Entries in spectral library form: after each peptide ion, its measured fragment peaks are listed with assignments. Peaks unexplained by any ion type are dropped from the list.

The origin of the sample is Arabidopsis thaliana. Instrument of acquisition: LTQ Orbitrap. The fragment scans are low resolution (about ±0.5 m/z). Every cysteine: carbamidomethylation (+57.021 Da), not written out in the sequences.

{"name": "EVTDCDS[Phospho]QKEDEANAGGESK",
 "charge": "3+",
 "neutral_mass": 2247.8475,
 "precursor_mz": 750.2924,
 "mz": [234.2,427.2,477.4,478.4,548.4,549.4,618.1,645.5,662.5,663.4,674.7,685.6,718.0,733.5,734.6,765.5,774.1,785.6,823.0,845.5,862.5,878.2,903.3,999.6,1008.4,1011.4],
 "height": [10,9,39,9,43,9,19,13,35,16,58,12,35,48,16,22,8,25,16,9,12,100,22,10,10,77],
 "assignment": ["y2","b4-H2O","y5","y5 isotope","y6","y6 isotope","y12^2+","b11-H3PO4^2+ or y7-NH3","y7","y7 isotope","y18^3+","b11-H2O^2+","p-H3PO4^3+","y8","y8 isotope","y14^2+","y15-H3PO4^2+","b13-H2O^2+","y15^2+","y9-NH3","y9","b15-H2O^2+","y16^2+","b18-H2O^2+","b18^2+","y18^2+"]}
Conf.: very high, 98%

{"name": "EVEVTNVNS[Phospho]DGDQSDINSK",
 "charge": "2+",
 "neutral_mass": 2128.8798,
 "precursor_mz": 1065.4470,
 "mz": [348.4,540.0,576.5,663.5,753.5,771.5,791.6,887.0,951.8,963.4,1016.4,1147.7,1245.6,1261.6,1339.8,1359.7,1669.6,1685.1,1782.7],
 "height": [31,15,12,20,45,14,28,12,24,23,100,11,20,20,23,37,13,22,29],
 "assignment": ["y3","y10^2+","y5","y6","b7-H2O","b7","y7","y16^2+","y17^2+","y9","p-H3PO4^2+","y11-H3PO4","y11","y12-H3PO4","b12","y12","b15","b16-H3PO4","b16"]}
Conf.: very high, 99%

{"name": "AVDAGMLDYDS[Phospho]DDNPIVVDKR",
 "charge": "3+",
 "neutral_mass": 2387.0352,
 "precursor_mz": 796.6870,
 "mz": [286.2,303.4,414.2,545.3,658.4,727.1,740.3,866.3,873.6,922.6,967.6,988.3,1016.9,1051.9,1109.9],
 "height": [2,6,2,4,6,5,18,41,4,21,3,21,44,12,100],
 "assignment": ["b3","y2","b5","b6","b7","y12^2+","y19^3+","y14^2+","y15-H3PO4^2+","y15^2+ or y8-H2O","y17-H3PO4^2+","y16^2+","y17^2+","y18^2+","y19^2+"]}
Conf.: high, 95%